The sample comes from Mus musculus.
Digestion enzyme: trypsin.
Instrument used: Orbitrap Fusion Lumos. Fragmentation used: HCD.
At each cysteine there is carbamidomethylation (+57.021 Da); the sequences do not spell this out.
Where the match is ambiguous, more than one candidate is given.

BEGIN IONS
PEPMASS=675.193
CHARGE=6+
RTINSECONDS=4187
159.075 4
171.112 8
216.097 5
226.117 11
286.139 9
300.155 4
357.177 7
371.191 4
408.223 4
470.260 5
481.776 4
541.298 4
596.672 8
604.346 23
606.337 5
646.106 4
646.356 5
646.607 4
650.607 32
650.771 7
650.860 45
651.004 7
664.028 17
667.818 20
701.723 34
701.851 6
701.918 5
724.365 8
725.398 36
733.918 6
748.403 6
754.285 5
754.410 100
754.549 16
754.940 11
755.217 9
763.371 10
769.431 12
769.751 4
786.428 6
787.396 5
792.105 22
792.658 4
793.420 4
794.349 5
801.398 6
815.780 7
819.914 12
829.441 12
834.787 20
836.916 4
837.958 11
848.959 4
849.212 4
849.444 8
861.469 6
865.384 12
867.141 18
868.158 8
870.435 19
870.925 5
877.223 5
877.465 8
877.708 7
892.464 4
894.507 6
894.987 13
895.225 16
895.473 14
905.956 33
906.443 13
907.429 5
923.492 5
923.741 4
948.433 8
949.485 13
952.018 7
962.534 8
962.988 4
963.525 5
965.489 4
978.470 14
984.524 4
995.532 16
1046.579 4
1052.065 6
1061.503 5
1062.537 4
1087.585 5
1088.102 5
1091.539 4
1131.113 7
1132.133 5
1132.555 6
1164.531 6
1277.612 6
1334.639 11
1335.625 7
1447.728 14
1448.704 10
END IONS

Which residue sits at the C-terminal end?
That is lysine (K).

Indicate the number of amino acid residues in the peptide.
Residue count: 38.

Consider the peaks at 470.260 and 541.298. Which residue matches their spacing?
For a gap of 71.038, the match is alanine (A), with residue mass 71.037.

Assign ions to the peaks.
408.22	y3
604.35	y5
733.92	y11²⁺
769.43	y12²⁺
837.96	y13²⁺
894.51	y14²⁺
596.67	y14³⁺
952.02	y15²⁺
995.53	y16²⁺
664.03	y16³⁺
1052.07	y17²⁺
701.72	y17³⁺
1087.59	y18²⁺
725.40	y18³⁺
1131.11	y19²⁺
754.41	y19³⁺
792.11	y20³⁺
815.78	y21³⁺
834.79	y22³⁺
867.14	y23³⁺
171.11	b2
286.14	b3
357.18	b4
470.26	b5
541.30	b6
1334.64	b14
667.82	b14²⁺
1447.73	b15
724.37	b15²⁺
801.40	b17²⁺
836.92	b18²⁺
829.44	y13-NH3²⁺
159.08	int SA
226.12	int PGA
300.16	int DAL
371.19	int ADAL

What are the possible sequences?
VADALANAAGHLDDLPGALSALSDLHAHK(+114.04)LRVDPVNFK (prob. 98%)

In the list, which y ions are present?
y3, y5, y11, y12, y13, y14, y15, y16, y17, y18, y19, y20, y21, y22 and y23.